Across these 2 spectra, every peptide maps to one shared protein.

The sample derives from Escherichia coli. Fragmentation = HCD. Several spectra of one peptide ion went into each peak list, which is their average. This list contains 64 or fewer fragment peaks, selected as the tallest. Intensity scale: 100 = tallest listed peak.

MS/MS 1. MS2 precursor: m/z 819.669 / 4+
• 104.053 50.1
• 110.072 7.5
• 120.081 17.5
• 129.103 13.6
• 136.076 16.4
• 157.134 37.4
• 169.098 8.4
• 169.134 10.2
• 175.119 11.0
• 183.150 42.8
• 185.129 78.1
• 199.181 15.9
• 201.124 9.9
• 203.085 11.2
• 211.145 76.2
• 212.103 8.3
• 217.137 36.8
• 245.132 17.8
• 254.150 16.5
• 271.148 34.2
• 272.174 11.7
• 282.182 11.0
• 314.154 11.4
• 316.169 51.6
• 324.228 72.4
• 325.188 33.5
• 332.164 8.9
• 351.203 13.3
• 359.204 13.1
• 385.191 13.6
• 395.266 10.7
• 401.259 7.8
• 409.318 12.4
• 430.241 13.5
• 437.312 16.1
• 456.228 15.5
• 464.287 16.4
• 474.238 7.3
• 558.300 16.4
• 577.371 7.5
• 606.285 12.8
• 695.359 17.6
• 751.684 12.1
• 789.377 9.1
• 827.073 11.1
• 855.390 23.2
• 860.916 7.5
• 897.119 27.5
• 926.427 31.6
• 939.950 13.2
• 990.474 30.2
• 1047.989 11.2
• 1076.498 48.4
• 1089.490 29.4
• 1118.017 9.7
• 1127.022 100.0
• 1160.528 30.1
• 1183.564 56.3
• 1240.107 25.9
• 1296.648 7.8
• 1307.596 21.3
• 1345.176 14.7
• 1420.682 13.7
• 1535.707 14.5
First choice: LAMLSAPLLITGDTGTGKDLFAYAC[Carbamidomethyl]HQASPR
Est. probability: 0.99
Also possible: none in contention
Peaks accounted for: {"immonium M": 104.05, "immonium H": 110.07, "immonium F": 120.08, "immonium Y": 136.08, "a2+": 157.13, "internal AP": 169.10, "y1+": 175.12, "internal PL-CO": 183.15, "b2+": 185.13, "internal LS": 201.12, "internal AM": 203.09, "internal PL": 211.15, "internal ML-CO": 217.14, "internal ML": 245.13, "y2+": 272.17, "internal APL": 282.18, "internal MLS-H2O": 314.15, "b3+": 316.17, "internal PLL": 324.23, "internal MLS": 332.16, "y3+": 359.20, "internal APLL": 395.27, "y4+": 430.24, "internal PLLI": 437.31, "y5+": 558.30, "y6+": 695.36, "y21+++": 751.68, "y22+++": 789.38, "y23+++": 827.07, "y7+": 855.39, "y15++": 860.92, "y25+++": 897.12, "y8+": 926.43, "y17++": 939.95, "y18++": 990.47, "y19++": 1047.99, "y20++": 1076.50, "y9+": 1089.49, "y21-H2O++": 1118.02, "y21++": 1127.02, "y10+": 1160.53, "y22++": 1183.56, "y23++": 1240.11, "y24++": 1296.65, "y11+": 1307.60, "y25++": 1345.18, "y12+": 1420.68, "y13+": 1535.71}

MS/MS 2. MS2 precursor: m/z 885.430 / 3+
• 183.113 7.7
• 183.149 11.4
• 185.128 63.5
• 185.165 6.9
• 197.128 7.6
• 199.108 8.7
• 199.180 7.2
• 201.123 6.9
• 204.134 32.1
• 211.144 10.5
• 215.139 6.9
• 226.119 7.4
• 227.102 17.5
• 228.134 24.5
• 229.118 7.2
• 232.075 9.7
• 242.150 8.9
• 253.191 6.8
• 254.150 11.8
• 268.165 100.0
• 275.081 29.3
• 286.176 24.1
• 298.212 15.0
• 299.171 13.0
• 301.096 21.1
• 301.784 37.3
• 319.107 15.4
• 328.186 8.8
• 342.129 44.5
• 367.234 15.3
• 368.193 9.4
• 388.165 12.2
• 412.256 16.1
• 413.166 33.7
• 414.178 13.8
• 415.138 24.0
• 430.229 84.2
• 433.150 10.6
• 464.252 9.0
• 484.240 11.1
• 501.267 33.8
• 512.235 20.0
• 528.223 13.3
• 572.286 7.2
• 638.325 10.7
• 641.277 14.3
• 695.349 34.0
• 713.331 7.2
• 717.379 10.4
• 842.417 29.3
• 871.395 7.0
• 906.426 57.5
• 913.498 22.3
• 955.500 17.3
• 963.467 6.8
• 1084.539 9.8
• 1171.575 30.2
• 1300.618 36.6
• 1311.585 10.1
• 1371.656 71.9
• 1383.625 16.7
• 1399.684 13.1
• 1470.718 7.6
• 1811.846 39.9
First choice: LALNC[Carbamidomethyl]ASIPEDAVESELFGHAPEGK
Est. probability: 0.99
Also possible: none in contention
Peaks accounted for: {"internal SI-H2O": 183.11, "internal IP-CO": 183.15, "b2+": 185.13, "internal PE-CO": 199.11, "internal SI": 201.12, "y2+": 204.13, "internal IP": 211.14, "internal PE": 227.10, "internal LN": 228.13, "internal VE": 229.12, "internal C[Carbamidomethyl]A": 232.08, "internal NC[Carbamidomethyl]": 275.08, "b3+": 298.21, "internal ALN": 299.17, "internal C[Carbamidomethyl]AS-H2O": 301.10, "internal C[Carbamidomethyl]AS": 319.11, "internal PED": 342.13, "internal LNC[Carbamidomethyl]": 388.17, "b4+": 412.26, "internal PEDA": 413.17, "y4+": 430.23, "internal NC[Carbamidomethyl]AS": 433.15, "y5-NH3+": 484.24, "y5+": 501.27, "internal PEDAV": 512.24, "b5+": 572.29, "y6+": 638.33, "internal PEDAVE": 641.28, "y7+": 695.35, "b7-NH3+": 713.33, "y8+": 842.42, "y17++": 906.43, "y9+": 955.50, "y10+": 1084.54, "y11+": 1171.58, "y12+": 1300.62, "y13+": 1399.68, "y14+": 1470.72, "y17+": 1811.85}

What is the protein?
HTH-type transcriptional regulatory protein TyrR (tyrR, P07604).

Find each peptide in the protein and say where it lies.
LAMLSAPLLITGDTGTGKDLFAYACHQASPR (223-253), LALNCASIPEDAVESELFGHAPEGK (259-283).

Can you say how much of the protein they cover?
Of 513 residues, they cover 56 (11%).